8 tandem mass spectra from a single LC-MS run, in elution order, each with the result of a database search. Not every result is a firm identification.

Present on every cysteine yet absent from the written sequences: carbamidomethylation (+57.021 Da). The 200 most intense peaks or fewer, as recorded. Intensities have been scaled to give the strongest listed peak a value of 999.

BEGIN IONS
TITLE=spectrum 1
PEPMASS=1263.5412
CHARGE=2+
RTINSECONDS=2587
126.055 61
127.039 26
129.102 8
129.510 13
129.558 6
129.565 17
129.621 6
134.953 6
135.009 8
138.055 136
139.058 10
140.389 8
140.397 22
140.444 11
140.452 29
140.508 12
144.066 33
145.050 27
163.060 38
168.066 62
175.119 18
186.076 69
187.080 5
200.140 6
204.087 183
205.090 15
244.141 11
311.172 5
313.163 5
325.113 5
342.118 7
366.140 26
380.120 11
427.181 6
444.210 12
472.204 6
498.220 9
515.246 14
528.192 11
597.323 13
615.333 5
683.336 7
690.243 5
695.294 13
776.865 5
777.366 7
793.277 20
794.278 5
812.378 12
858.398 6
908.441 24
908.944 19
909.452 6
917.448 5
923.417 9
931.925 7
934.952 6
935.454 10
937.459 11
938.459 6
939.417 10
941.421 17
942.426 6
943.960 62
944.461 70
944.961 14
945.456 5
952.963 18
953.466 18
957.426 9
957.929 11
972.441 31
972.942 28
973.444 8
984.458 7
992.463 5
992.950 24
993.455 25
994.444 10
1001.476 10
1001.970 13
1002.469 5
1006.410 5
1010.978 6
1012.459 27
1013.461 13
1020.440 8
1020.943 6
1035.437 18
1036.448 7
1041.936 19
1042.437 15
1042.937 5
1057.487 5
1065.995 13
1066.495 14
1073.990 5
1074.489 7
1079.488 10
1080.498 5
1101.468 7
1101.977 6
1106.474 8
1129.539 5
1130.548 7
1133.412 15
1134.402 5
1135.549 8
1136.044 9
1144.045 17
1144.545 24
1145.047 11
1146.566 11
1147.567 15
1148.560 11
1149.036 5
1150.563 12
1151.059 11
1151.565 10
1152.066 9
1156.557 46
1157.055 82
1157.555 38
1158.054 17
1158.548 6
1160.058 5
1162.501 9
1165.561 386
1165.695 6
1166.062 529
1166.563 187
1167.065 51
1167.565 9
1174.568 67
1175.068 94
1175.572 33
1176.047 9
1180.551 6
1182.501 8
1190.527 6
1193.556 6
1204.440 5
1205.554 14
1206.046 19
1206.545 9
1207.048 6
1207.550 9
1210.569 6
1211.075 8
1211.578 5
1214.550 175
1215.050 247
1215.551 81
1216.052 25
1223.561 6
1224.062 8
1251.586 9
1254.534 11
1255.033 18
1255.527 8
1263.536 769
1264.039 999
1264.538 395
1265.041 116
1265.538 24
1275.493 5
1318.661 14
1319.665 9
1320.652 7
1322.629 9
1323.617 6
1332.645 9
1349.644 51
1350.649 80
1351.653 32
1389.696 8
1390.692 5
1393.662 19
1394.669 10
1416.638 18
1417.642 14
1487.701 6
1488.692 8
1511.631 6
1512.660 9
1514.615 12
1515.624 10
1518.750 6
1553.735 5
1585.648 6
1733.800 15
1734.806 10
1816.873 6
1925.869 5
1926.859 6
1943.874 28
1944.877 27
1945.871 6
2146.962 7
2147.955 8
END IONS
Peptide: no confident match

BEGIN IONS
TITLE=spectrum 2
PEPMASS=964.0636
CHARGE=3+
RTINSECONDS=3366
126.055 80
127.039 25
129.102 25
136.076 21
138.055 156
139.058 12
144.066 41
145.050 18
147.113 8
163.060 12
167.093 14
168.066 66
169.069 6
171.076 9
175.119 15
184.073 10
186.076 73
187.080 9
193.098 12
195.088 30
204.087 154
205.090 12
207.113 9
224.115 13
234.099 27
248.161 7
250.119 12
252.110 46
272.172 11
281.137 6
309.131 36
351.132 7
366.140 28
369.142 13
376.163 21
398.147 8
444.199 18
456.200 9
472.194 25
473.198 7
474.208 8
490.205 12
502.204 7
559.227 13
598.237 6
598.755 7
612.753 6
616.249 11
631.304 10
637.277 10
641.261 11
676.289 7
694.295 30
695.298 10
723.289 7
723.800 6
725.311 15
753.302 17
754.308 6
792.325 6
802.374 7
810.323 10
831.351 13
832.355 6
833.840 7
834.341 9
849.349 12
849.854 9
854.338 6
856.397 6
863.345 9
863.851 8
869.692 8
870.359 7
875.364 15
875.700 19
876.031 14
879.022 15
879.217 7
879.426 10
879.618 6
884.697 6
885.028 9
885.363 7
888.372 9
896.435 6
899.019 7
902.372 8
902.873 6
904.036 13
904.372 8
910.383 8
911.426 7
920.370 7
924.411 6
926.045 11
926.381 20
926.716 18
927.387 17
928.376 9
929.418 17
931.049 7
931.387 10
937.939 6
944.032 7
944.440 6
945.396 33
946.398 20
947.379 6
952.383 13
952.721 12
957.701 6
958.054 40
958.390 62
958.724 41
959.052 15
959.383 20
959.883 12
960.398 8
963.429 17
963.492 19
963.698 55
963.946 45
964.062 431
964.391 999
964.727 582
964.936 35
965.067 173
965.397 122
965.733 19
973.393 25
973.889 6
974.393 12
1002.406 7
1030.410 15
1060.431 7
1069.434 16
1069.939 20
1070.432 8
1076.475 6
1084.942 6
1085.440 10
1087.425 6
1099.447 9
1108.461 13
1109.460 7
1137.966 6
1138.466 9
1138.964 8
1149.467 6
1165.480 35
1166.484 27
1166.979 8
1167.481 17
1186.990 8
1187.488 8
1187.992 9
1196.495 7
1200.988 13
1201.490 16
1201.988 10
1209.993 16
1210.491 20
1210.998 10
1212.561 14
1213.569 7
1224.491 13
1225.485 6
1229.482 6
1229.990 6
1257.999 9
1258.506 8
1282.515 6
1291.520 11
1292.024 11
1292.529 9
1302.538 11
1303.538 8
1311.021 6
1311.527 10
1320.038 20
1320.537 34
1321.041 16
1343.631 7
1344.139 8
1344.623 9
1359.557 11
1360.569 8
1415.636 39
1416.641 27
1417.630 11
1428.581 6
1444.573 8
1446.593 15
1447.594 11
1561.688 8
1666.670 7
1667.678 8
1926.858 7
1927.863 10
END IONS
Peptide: TYRCVDCNLEYNNENGYYDHYK, 0.65
Annotated peaks:
* 129.102 = y1-18
* 136.076 = immonium Y
* 147.113 = y1
* 725.311 = y5
* 876.031 = y20(3+)
* 888.372 = y6
* 902.372 = y14-18(2+)
* 902.873 = y14-18(2+) 13C
* 928.376 = y7-17
* 945.396 = y7
* 946.398 = y7 13C
* 958.054 = p-18(3+)
* 958.390 = p-18(3+) 13C
* 958.724 = p-18(3+) 13C2
* 959.052 = p-18(3+) 13C3
* 964.062 = p(3+)
* 964.391 = p(3+) 13C
* 964.727 = p(3+) 13C2
* 965.067 = p(3+) 13C3
* 973.393 = b15(2+)
* 973.889 = b15(2+) 13C
* 974.393 = b15(2+) 13C2
* 1069.434 = b8
* 1070.432 = b8 13C
* 1165.480 = b9-17
* 1166.484 = b9-17 13C
* 1167.481 = b9-17 13C2
* 1282.515 = b20-17(2+)
* 1302.538 = y10
* 1303.538 = y10 13C

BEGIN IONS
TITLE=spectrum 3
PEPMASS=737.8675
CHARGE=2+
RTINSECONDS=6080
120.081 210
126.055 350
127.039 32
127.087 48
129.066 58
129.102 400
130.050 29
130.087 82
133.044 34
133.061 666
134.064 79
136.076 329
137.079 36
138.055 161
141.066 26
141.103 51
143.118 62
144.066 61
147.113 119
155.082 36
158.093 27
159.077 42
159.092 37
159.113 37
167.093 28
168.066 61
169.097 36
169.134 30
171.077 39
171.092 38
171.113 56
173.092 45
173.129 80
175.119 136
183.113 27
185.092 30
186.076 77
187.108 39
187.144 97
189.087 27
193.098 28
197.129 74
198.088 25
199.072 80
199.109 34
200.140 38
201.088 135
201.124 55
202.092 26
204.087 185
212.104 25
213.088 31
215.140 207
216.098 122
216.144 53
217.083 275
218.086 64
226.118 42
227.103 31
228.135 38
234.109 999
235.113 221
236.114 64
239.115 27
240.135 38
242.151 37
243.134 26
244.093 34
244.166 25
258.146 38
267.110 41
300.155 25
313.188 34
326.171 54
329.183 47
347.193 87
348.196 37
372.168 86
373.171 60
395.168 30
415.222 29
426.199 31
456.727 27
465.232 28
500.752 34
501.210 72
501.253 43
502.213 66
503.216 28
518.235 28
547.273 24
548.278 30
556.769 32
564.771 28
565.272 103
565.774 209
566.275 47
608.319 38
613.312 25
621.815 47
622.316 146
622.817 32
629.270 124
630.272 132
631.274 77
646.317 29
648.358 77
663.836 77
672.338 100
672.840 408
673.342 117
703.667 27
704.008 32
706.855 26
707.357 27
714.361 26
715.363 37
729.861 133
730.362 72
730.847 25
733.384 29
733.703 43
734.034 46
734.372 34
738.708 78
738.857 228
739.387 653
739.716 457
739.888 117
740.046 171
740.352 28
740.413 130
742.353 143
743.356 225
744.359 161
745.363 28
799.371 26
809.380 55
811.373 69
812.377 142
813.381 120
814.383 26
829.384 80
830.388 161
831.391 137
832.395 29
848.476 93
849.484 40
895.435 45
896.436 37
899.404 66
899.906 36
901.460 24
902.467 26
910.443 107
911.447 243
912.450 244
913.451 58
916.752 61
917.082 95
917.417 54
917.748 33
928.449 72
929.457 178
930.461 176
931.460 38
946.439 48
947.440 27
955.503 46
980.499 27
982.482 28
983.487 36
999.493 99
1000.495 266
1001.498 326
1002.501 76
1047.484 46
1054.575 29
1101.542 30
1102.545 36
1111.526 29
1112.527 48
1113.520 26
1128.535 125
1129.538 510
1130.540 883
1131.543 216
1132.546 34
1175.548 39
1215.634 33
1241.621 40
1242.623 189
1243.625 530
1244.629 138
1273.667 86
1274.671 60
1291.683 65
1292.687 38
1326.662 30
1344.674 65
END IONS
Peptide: unknown

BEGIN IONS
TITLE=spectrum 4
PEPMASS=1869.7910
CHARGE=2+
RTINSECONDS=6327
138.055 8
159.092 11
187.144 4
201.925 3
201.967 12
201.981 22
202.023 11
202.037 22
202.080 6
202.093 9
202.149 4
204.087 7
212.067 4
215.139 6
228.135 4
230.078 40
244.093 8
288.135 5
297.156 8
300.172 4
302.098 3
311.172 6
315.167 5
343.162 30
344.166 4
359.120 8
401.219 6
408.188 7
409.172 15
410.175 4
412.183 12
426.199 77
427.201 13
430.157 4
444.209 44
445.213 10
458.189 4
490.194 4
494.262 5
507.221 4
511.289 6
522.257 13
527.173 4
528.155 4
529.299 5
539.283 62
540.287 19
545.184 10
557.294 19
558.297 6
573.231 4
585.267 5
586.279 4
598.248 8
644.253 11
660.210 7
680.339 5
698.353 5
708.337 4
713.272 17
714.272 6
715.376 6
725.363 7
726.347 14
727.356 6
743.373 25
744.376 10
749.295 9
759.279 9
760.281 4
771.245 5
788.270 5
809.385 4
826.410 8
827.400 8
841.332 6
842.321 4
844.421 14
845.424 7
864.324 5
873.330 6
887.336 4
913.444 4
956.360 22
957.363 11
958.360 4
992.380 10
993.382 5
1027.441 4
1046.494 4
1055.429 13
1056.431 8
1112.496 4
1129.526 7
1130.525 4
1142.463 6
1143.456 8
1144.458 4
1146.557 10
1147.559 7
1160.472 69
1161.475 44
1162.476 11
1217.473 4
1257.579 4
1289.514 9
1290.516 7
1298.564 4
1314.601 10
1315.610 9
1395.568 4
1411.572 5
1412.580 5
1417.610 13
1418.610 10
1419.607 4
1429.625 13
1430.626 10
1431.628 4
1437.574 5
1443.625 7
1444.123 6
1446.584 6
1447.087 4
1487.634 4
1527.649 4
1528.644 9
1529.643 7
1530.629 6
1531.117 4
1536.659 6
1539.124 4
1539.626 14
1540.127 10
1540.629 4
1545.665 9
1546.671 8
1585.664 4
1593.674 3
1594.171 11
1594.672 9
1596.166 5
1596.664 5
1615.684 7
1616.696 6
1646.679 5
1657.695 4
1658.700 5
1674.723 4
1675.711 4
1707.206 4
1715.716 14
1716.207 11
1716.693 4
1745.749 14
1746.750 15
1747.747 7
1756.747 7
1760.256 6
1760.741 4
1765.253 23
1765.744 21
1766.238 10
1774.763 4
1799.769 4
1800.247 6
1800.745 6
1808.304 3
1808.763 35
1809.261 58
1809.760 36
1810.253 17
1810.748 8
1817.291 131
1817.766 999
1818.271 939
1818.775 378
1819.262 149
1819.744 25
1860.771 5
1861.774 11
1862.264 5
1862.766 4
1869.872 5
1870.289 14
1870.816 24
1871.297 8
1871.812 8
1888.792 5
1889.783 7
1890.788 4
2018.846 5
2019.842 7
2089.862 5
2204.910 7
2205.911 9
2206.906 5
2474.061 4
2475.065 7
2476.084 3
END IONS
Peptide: no confident match

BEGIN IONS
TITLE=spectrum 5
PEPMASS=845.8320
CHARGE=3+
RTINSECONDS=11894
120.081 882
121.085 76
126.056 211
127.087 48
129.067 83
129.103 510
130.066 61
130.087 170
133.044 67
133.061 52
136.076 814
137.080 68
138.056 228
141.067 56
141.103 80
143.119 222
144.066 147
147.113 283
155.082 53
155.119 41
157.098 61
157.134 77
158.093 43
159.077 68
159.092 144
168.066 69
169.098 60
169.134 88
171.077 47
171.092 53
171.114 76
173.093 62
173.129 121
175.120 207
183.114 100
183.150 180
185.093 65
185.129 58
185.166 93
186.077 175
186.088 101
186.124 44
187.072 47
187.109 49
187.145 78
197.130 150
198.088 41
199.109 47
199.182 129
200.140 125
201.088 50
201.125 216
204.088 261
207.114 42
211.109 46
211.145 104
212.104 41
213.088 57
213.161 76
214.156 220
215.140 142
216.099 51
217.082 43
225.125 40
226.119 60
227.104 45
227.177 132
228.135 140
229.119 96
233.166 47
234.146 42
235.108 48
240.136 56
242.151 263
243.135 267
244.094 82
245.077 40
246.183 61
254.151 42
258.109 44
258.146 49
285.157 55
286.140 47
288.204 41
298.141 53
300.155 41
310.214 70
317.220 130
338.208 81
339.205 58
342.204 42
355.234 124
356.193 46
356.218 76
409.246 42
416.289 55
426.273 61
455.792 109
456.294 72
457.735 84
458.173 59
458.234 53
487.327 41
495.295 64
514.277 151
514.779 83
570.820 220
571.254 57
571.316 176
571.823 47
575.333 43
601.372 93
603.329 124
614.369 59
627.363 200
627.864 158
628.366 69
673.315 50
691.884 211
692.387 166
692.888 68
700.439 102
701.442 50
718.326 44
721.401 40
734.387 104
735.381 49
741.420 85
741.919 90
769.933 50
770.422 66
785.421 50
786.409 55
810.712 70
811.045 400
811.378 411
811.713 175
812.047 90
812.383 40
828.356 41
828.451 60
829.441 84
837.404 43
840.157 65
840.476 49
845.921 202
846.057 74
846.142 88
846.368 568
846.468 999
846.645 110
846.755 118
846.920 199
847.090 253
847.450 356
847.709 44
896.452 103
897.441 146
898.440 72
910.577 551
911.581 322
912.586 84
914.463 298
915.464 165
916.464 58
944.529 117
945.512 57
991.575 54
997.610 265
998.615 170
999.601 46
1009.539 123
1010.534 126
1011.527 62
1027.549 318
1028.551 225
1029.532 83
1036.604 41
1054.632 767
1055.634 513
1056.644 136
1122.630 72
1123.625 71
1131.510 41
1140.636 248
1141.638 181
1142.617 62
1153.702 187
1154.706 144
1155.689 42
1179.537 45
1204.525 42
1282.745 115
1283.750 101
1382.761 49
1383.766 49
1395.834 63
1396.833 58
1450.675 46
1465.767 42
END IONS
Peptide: no confident match

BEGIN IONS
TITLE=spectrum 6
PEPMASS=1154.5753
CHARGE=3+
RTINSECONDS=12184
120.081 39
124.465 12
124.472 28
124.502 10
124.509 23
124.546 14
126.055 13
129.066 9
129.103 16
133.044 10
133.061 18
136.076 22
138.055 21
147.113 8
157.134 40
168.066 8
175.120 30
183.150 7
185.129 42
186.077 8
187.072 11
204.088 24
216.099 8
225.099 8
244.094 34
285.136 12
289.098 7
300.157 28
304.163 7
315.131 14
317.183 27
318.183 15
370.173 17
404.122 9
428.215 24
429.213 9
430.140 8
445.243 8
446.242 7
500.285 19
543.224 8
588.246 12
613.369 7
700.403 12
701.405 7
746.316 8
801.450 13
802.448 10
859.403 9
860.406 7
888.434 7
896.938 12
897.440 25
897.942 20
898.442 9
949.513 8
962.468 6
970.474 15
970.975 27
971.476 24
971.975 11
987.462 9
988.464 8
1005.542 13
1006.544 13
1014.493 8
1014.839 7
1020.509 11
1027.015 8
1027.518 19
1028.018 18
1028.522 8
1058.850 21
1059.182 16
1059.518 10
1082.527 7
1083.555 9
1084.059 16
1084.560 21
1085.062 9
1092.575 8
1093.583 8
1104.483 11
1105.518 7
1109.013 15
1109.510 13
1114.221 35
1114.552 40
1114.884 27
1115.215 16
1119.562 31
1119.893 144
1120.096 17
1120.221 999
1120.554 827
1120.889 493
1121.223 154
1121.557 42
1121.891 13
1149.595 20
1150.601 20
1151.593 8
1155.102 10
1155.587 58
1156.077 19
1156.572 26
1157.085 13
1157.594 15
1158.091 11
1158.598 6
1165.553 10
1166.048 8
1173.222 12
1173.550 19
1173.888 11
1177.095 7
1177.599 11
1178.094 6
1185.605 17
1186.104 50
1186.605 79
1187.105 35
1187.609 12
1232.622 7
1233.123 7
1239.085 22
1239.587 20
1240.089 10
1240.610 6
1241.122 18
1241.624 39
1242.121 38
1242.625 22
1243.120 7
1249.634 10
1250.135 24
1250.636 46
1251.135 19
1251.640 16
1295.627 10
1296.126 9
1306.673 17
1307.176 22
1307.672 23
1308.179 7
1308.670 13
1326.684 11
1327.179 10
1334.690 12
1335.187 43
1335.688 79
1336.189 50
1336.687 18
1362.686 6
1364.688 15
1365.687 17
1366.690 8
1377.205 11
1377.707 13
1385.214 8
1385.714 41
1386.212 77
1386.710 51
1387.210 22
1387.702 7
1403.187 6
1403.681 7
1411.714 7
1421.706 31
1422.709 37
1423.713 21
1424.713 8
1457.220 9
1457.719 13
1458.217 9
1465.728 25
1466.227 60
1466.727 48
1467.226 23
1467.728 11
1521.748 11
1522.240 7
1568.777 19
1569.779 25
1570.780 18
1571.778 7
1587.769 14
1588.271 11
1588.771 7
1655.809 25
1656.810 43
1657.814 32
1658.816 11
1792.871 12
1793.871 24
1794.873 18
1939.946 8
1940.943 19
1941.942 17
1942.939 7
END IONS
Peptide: not identified

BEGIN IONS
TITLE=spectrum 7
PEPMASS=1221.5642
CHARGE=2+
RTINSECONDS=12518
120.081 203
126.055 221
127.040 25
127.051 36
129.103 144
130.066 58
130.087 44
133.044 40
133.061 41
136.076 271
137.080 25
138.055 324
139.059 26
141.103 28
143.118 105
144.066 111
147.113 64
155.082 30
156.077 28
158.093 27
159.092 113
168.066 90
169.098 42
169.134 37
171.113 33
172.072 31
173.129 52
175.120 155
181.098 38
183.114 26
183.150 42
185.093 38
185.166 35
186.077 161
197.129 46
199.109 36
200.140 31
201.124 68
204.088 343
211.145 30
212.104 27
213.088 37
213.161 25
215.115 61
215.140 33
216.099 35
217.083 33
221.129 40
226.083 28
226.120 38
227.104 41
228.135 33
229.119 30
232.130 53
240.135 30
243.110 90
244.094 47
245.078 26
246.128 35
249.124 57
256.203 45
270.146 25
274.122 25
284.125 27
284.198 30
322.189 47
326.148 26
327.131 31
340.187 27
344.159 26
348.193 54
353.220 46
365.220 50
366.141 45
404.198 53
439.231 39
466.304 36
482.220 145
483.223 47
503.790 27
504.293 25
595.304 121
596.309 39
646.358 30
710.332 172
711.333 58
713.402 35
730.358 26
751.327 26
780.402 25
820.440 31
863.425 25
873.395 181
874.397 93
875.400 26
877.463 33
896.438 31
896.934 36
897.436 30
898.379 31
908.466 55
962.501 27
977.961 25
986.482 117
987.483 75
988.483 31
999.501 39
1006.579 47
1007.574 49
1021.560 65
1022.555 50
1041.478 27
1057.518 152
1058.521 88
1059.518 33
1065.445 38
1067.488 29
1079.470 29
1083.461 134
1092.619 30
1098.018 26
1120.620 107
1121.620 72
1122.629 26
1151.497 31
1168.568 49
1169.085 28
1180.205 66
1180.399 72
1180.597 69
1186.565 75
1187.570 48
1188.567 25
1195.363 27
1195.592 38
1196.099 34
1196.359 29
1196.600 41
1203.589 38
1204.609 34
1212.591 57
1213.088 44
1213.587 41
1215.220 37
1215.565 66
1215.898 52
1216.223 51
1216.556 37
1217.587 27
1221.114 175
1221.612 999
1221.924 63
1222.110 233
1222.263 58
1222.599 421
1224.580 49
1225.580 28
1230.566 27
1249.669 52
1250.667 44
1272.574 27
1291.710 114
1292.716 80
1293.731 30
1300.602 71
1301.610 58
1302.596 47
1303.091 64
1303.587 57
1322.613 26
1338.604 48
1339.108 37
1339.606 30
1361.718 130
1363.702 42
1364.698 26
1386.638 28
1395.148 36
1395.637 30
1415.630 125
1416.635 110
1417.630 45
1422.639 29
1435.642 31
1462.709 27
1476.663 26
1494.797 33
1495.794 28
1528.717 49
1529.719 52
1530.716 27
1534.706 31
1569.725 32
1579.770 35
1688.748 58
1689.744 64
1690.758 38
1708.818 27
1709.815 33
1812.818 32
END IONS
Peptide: no confident match

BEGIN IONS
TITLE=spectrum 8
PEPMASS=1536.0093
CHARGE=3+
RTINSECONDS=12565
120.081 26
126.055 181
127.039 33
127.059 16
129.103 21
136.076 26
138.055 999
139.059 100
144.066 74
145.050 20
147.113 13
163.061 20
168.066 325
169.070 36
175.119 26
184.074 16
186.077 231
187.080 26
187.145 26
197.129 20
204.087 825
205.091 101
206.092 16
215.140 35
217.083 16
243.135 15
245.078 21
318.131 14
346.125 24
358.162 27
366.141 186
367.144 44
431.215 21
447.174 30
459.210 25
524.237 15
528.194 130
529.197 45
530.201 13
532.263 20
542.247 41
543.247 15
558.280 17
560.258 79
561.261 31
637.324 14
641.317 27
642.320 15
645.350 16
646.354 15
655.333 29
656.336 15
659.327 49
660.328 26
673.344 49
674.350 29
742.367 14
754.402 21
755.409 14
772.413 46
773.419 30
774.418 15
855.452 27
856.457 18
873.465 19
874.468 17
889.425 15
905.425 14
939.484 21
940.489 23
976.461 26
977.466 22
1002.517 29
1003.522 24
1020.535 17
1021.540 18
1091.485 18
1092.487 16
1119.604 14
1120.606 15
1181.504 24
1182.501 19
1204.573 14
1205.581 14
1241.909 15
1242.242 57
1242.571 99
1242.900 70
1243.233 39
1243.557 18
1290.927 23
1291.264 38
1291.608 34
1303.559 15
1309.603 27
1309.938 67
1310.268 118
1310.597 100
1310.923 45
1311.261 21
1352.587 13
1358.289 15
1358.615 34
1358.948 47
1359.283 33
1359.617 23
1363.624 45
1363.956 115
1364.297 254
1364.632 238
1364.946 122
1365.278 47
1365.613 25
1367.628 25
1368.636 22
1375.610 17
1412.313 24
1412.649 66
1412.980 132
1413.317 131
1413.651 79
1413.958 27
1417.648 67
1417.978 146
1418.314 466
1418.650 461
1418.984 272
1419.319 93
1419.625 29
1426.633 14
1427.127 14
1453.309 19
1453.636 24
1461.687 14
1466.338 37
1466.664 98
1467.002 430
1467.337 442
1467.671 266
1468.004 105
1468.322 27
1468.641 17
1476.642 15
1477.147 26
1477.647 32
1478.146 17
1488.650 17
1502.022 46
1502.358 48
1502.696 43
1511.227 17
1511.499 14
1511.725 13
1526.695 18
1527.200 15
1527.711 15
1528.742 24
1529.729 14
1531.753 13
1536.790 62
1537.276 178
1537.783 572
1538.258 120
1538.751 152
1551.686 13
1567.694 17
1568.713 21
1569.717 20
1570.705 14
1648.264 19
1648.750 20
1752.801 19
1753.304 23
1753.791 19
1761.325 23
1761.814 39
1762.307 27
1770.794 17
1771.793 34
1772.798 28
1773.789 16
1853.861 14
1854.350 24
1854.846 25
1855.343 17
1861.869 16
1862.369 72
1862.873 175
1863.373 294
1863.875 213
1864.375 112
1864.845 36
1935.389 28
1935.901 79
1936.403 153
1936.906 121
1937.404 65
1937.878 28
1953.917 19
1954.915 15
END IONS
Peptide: none found

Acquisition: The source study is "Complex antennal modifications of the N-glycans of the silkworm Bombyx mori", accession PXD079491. Species: Bombyx mori. The sample: extract: HILIC glycopeptide enrichment, trypsin in-solution digest. Cleaved with trypsin. Spectra were recorded on Q Exactive HF using HCD fragmentation.